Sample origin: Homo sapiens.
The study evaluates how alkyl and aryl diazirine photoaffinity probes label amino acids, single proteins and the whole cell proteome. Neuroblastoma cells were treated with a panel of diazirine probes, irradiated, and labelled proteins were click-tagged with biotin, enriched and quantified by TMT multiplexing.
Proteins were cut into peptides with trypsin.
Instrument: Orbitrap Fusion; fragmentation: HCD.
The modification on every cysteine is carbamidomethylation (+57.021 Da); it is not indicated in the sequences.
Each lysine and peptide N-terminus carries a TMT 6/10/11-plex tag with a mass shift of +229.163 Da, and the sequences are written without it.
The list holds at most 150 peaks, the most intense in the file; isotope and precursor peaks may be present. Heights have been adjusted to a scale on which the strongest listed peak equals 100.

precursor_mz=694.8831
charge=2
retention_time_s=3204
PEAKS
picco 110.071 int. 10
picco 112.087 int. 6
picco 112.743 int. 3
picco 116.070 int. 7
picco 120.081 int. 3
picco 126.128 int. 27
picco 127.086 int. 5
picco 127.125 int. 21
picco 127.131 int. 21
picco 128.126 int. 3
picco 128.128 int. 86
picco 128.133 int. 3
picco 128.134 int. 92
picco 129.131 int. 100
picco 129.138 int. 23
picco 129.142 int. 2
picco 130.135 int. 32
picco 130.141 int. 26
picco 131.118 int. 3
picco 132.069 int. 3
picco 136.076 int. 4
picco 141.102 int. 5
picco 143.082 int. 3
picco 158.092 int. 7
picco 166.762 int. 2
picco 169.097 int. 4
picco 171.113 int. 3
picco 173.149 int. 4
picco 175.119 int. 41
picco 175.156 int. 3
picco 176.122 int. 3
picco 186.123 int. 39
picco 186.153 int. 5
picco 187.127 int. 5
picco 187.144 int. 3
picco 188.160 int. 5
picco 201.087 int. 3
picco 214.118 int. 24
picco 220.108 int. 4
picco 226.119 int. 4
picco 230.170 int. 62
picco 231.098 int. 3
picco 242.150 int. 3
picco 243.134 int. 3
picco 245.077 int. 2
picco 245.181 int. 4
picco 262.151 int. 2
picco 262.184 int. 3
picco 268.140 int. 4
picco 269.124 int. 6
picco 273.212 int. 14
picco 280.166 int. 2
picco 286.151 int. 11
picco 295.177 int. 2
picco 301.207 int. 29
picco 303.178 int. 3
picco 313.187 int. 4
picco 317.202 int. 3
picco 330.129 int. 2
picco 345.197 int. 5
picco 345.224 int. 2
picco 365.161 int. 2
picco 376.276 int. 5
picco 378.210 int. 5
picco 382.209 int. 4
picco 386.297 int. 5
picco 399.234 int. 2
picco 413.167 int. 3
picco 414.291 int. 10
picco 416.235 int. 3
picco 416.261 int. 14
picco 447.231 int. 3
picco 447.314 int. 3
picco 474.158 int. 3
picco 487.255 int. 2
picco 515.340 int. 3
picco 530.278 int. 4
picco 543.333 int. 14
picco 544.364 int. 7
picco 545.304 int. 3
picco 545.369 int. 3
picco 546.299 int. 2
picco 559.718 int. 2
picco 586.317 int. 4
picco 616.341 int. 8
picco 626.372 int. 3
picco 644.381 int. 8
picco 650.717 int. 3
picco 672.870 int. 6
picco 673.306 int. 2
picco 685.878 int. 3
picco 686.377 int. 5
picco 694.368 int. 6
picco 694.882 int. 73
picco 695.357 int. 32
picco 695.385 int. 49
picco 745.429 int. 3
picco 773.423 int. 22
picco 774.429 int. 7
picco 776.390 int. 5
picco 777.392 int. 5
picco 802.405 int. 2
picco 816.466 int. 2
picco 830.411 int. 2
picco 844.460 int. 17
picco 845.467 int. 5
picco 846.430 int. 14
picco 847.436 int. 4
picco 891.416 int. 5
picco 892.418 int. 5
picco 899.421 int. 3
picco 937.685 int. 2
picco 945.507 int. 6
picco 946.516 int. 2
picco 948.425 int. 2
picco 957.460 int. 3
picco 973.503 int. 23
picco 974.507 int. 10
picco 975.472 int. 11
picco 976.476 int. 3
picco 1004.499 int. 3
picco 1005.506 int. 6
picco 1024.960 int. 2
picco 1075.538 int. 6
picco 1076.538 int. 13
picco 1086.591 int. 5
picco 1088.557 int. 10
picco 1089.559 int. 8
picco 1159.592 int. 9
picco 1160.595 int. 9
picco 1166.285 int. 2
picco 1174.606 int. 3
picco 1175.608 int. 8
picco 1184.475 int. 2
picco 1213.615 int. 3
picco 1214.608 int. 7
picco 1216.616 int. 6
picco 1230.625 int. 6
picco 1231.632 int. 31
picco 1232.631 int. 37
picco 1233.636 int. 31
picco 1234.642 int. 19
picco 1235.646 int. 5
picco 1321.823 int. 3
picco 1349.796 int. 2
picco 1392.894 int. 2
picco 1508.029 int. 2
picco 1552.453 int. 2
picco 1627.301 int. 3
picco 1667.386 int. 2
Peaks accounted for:
175.12  y1+ +R
303.18  y2+ +Q
416.26  y3+ +L
545.30  y4+ +E
616.34  y5+ +A
846.43  y7+ +TE
975.47  y8+ +E
1088.56  y9+ +I
301.21  b1+ +A
414.29  b2+ +I
543.33  b3+ +E
644.38  b4+ +T
773.42  b5+ +E
844.46  b6+ +A
973.50  b7+ +E
1086.59  b8+ +L
158.09  y1-NH3+
286.15  y2-NH3+
399.23  y3-NH3+
957.46  y8-H2O+
626.37  b4-H2O+
273.21  a1+
386.30  a2+
515.34  a3+
745.43  a5+
816.47  a6+
945.51  a7+
685.88  precursor-H2O++
694.88  precursor++
330.13  internal EAE
112.09  Imm-R-NH3
230.17  cleaved tag
126.13  reporter ion
127.13  reporter ion
127.13  reporter ion
128.13  reporter ion
128.13  reporter ion
128.13  reporter ion
128.13  reporter ion
129.13  reporter ion
129.14  reporter ion
129.14  reporter ion
130.14  reporter ion
130.14  reporter ion
176.12  y1+ 13C
695.39  precursor++ 13C
774.43  b5+ 13C
845.47  b6+ 13C
847.44  y7+ 13C
946.52  a7+ 13C
974.51  b7+ 13C
976.48  y8+ 13C
1089.56  y9+ 13C
Candidate: AIETEAELQR - 99%
Formula: C56[13C]4H102N15[15N]O21 | Calculated monoisotopic mass: 1387.7510 Da | Precursor error: +0.5 ppm | Matched intensity: 63% | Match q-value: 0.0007 | Taxon: Homo sapiens | Residues the ladder does not order: none